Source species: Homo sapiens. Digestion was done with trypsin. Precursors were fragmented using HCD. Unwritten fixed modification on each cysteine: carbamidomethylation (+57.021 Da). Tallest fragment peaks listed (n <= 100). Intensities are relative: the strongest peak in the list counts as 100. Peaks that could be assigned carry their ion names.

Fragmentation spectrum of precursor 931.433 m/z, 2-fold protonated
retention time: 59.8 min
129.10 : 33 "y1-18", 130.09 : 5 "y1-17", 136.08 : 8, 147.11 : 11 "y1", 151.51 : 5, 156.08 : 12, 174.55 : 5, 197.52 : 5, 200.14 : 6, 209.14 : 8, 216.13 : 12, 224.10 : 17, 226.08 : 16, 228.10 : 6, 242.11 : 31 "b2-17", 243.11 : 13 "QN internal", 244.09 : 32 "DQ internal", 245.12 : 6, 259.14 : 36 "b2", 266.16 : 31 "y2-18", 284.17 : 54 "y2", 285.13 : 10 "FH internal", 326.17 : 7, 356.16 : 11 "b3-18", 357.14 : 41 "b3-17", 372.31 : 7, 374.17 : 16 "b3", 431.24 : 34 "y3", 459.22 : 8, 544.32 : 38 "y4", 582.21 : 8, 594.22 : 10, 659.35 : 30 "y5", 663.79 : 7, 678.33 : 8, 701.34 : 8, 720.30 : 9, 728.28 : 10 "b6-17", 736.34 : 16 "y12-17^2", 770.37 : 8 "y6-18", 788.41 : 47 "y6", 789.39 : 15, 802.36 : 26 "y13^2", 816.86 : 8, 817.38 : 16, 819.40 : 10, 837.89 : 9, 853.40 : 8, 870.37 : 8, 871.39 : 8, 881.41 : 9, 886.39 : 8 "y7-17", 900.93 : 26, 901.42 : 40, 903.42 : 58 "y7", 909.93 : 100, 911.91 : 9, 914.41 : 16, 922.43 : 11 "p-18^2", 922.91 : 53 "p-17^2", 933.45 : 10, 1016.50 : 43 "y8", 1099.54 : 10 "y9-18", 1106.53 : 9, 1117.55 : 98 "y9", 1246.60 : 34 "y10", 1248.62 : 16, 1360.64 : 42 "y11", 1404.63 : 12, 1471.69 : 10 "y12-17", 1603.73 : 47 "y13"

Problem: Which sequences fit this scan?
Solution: [Carbamyl]-SKDQNETLDEDLFHK
Estimated confidence: high

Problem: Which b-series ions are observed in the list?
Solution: b2 and b3.

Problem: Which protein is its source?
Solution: Fermitin family homolog 1 (FERMT1, Q9BQL6), residues 657 to 671.